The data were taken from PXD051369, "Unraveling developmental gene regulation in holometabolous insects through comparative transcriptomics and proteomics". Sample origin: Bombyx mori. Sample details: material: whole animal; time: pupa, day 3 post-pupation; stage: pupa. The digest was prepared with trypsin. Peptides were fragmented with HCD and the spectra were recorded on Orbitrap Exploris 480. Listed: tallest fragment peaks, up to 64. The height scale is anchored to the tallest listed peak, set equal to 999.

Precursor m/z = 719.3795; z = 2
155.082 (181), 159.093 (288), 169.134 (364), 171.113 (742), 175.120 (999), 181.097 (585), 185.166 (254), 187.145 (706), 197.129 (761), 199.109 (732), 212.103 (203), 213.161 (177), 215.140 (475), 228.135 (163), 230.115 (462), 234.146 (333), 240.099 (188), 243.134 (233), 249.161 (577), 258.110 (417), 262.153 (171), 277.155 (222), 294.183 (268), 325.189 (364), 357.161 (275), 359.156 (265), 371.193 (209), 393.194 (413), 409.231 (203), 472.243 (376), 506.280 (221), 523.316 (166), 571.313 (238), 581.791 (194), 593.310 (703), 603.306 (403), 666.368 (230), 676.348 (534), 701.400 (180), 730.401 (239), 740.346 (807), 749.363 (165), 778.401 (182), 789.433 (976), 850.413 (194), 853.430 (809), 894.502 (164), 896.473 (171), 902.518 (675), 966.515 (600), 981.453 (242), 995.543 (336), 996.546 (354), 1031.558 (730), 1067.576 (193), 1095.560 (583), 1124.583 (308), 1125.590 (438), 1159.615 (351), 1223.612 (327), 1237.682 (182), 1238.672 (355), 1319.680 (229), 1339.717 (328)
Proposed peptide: LTQELLM(ox)SLSMR [0.99]
Mods: oxidation on M7; Explained intensity: 50%; Backbone bonds with an ion: 9 of 11
Assignments:
155.082 181 n/a
159.093 288 n/a
169.134 364 n/a
171.113 742 n/a
175.120 999 y1
181.097 585 n/a
185.166 254 n/a
187.145 706 a2
197.129 761 b2-H2O
199.109 732 n/a
212.103 203 n/a
213.161 177 n/a
215.140 475 b2
228.135 163 n/a
230.115 462 n/a
234.146 333 n/a
240.099 188 n/a
243.134 233 n/a
249.161 577 n/a
258.110 417 n/a
262.153 171 n/a
277.155 222 n/a
294.183 268 n/a
325.189 364 b3-H2O
357.161 275 n/a
359.156 265 internal-TQE
371.193 209 internal-QEL
393.194 413 y3
409.231 203 n/a
472.243 376 b4
506.280 221 y4
523.316 166 n/a
571.313 238 n/a
581.791 194 n/a
593.310 703 y5
603.306 403 y10-H2O 2+
666.368 230 n/a
676.348 534 y6-CH4SO
701.400 180 n/a
730.401 239 n/a
740.346 807 y6
749.363 165 n/a
778.401 182 n/a
789.433 976 y7-CH4SO
850.413 194 n/a
853.430 809 y7
894.502 164 n/a
896.473 171 n/a
902.518 675 y8-CH4SO
966.515 600 y8
981.453 242 n/a
995.543 336 n/a
996.546 354 n/a
1031.558 730 y9-CH4SO
1067.576 193 n/a
1095.560 583 y9
1124.583 308 n/a
1125.590 438 n/a
1159.615 351 y10-CH4SO
1223.612 327 y10
1237.682 182 n/a
1238.672 355 n/a
1319.680 229 n/a
1339.717 328 n/a